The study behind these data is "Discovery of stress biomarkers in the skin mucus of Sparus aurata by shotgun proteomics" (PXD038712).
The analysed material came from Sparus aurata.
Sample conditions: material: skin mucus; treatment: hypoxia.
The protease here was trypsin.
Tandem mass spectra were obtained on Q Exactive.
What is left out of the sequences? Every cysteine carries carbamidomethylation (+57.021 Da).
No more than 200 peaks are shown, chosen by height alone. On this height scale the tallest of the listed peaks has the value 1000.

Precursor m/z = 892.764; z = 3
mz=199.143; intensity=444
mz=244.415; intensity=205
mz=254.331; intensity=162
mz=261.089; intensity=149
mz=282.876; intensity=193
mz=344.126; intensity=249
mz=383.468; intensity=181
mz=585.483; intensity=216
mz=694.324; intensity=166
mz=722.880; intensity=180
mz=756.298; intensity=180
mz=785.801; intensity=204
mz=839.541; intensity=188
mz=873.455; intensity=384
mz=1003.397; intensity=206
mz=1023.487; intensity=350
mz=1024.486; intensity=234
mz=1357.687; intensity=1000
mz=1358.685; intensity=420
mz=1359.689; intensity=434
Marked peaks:
* 873.455 = y(7)+
* 1357.687 = y(13)+
* 1023.487 = y(19)++
* 199.143 = b(2)+
* 261.089 = internal-ME
* 1358.685 = y(13)+ M+1
* 1359.689 = y(13)+ M+2
Proposed peptides:
1) VVMETAPEGNQYPGAASTPSHLTYR (confidence 0.60)